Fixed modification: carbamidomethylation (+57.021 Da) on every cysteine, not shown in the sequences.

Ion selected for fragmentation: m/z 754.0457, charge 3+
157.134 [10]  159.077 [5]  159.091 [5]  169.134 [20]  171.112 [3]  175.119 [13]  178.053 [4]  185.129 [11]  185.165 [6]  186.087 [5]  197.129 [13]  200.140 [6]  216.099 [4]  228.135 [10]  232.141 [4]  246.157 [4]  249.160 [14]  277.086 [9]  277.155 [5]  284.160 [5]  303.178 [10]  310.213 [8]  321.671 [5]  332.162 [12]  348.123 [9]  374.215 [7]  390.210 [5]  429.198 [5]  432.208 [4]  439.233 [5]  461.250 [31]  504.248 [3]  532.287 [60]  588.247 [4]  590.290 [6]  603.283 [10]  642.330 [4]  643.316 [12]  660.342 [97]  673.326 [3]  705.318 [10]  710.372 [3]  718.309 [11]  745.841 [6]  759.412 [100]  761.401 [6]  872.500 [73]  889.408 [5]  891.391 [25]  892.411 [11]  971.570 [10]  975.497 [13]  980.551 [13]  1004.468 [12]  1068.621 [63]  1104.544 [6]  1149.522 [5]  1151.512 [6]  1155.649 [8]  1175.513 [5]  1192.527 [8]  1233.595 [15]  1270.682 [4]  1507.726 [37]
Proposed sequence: no peptide assigned

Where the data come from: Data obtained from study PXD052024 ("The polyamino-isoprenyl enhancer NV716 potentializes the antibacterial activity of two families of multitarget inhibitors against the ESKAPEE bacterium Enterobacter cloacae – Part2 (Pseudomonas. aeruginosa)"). The sample was obtained from Pseudomonas aeruginosa BWHPSA046. The sample: strain: PAO1; material: total cell lysate; extract: streptavidin enrichment of desthiobiotin-clicked proteins. Peptides were produced with trypsin as the protease. Tandem mass spectra were obtained on Q Exactive Plus. Charge deconvolution was applied to those fragments whose charge was readable.